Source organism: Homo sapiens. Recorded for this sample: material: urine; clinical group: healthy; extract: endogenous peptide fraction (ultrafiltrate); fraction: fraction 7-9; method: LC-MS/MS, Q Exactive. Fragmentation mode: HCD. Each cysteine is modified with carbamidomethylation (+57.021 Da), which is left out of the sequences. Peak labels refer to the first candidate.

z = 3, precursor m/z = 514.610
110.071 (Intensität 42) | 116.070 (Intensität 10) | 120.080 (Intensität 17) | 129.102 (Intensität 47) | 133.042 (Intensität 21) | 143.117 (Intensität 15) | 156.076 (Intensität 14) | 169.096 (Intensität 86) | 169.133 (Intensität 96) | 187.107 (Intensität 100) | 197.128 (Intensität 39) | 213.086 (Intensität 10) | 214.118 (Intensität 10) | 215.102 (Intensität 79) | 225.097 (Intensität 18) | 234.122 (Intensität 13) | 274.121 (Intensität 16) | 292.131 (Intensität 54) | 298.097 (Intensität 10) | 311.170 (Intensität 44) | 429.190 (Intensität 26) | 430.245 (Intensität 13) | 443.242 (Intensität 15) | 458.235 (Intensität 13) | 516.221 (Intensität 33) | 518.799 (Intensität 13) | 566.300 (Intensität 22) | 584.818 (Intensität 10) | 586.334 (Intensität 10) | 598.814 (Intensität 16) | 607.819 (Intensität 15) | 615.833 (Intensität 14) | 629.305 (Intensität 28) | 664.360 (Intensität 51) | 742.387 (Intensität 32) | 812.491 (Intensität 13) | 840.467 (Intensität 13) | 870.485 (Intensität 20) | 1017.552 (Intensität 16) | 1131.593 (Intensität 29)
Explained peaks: y2 +CL at 292.131 | y3 +H at 429.190 | y4 +S at 516.221 | y5 +L at 629.305 | y6 +L at 742.387 | y7 +K at 870.485 | y8 +F at 1017.552 | y9 +N at 1131.593 | y9 2+ at 566.300 | y10 2+ +V at 615.833 | y11 2+ +P at 664.360 | y11 3+ at 443.242 | b2 +VD at 215.102 | y2-H2O at 274.121 | a2 at 187.107 | int PV-CO at 169.133 | int PV at 197.128 | int DP at 213.086 | int VN at 214.118 | int SH at 225.097 | int HC at 298.097 | int PVN at 311.170 | int PVNF at 458.235 | int PVNFK at 586.334 | immonium H at 110.071 | immonium F at 120.080 | immonium C(cam) at 133.042
Peptide: VDPVNFKLLSHCL 99%
Monoisotopic mass: 1540.8072 Da; Precursor neutral mass: 1540.808 Da; Residues whose order the peaks leave open: V1-D2, C12-L13